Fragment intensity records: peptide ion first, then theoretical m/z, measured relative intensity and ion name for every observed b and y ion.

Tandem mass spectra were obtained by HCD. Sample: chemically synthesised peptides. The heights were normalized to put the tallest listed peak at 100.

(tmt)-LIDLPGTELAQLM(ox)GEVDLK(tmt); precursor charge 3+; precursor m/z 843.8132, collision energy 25
<pre>
> 343.254/13 (b1)
> 376.276/53 (y1)
> 489.360/31 (y2)
> 518.781/10 (y7 2+)
> 575.323/25 (y8 2+)
> 604.387/47 (y3)
> 639.352/11 (y9 2+)
> 674.871/19 (y10 2+)
> 684.449/54 (b4)
> 703.455/40 (y4)
> 832.498/11 (y5)
> 838.524/11 (b6)
> 889.519/60 (y6)
> 923.495/10 (y15 2+)
> 1036.555/52 (y7)
> 1037.551/22 (y17 2+)
> 1068.614/100 (b8)
> 1094.093/13 (y18 2+)
> 1149.639/28 (y8)
> 1181.698/32 (b9)
> 1252.735/36 (b10)
> 1277.697/19 (y9)
> 1380.794/26 (b11)
</pre>

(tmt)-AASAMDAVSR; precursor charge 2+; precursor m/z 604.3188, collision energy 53
<pre>
> 175.119/100 (y1)
> 262.151/24 (y2)
> 301.207/69 (b1)
> 361.219/7 (y3)
> 372.244/47 (b2)
> 432.257/73 (y4)
> 459.276/68 (b3)
> 530.314/79 (b4)
> 547.283/3 (y5)
> 661.354/17 (b5)
> 776.381/72 (b6)
> 836.393/2 (y8)
> 847.418/3 (b7)
</pre>

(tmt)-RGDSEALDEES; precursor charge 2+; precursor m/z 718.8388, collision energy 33
<pre>
> 106.050/3 (y1)
> 235.092/2 (y2)
> 386.271/1 (b1)
> 387.701/7 (b5 2+)
> 423.219/12 (b6 2+)
> 479.761/12 (b7 2+)
> 537.275/100 (b8 2+)
> 558.320/6 (b3)
> 601.796/39 (b9 2+)
> 666.317/33 (b10 2+)
> 774.394/5 (b5)
> 845.431/9 (b6)
> 958.516/6 (b7)
> 1073.542/9 (b8)
> 1202.585/6 (b9)
</pre>

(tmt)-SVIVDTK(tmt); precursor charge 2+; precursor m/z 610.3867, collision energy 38
<pre>
> 317.202/43 (b1)
> 376.276/53 (y1)
> 416.271/57 (b2)
> 477.323/100 (y2)
> 529.355/44 (b3)
> 592.350/35 (y3)
> 628.423/19 (b4)
> 691.419/32 (y4)
> 743.450/57 (b5)
> 804.503/25 (y5)
> 903.571/9 (y6)
</pre>